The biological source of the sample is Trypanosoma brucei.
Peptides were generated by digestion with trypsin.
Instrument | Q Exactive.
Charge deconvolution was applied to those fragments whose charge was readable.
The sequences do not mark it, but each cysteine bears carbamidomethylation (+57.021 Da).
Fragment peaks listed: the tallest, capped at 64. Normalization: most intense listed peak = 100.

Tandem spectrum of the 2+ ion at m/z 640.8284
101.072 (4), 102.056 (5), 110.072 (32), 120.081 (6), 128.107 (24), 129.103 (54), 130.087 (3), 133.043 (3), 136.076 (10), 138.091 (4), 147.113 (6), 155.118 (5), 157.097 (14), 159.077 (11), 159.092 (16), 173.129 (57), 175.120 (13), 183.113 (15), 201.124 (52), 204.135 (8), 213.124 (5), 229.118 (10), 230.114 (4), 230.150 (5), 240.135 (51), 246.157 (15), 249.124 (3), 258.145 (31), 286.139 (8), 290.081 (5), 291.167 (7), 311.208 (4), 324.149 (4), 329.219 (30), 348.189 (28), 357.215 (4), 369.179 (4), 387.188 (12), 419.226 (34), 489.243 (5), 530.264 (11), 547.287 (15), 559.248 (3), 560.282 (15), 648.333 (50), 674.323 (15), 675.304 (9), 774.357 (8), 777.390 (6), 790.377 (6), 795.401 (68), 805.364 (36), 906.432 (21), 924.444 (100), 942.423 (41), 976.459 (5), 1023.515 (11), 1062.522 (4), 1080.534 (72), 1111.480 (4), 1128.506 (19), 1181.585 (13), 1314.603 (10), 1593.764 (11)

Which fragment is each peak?
147.113 -> y1, 204.135 -> y2, 291.167 -> y3, 348.189 -> y4, 419.226 -> y5, 547.287 -> y6, 648.333 -> y7, 795.401 -> y8, 924.444 -> y9, 1023.515 -> y10, 1080.534 -> y11, 1181.585 -> y12, 201.124 -> b2, 258.145 -> b3, 357.215 -> b4, 129.103 -> y1-H2O, 130.087 -> y1-NH3, 777.390 -> y8-H2O, 906.432 -> y9-H2O, 1062.522 -> y11-H2O, 183.113 -> b2-H2O, 240.135 -> b3-H2O, 173.129 -> a2, 230.150 -> a3, 329.219 -> a4, 157.097 -> internal GV, 159.077 -> internal TG, 229.118 -> internal VE, 230.114 -> internal TQ, 249.124 -> internal FT, 286.139 -> internal GVE, 387.188 -> internal TGVE, 101.072 -> imm Q, 102.056 -> imm E, 120.081 -> imm F

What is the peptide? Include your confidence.
VTGVEFTQAGSGK [high, 99%]